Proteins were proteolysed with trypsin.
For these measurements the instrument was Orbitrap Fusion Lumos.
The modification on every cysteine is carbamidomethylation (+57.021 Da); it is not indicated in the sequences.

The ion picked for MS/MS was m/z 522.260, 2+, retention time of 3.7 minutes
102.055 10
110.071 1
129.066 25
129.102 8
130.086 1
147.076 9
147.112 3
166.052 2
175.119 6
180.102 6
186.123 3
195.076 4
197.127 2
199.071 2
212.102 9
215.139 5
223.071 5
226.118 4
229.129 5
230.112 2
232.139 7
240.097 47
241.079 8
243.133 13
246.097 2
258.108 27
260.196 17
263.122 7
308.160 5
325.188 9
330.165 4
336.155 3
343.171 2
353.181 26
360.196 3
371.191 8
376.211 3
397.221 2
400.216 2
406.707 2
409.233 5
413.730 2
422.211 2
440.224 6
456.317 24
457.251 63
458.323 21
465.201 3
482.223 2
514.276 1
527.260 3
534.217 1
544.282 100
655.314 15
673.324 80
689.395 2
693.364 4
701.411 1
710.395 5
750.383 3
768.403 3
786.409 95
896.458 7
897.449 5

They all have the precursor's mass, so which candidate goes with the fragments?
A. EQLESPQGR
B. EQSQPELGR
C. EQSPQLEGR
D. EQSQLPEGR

Answer: A

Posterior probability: 99%
Annotated peaks: 102.06 (a1), 175.12 (y1), 215.14 (int. LE-28), 226.12 (int. PQ), 229.13 (y4(2+)), 230.11 (a2), 232.14 (y2), 240.10 (b2-18), 241.08 (b2-17), 243.13 (int. LE), 258.11 (b2), 330.17 (int. LES), 343.17 (y3-17), 353.18 (b3-18), 360.20 (y3), 371.19 (b3), 440.22 (y4-17), 457.25 (y4), 482.22 (b4-18), 527.26 (y5-17), 544.28 (y5), 655.31 (y6-18), 673.32 (y6), 768.40 (y7-18), 786.41 (y7), 896.46 (y8-18)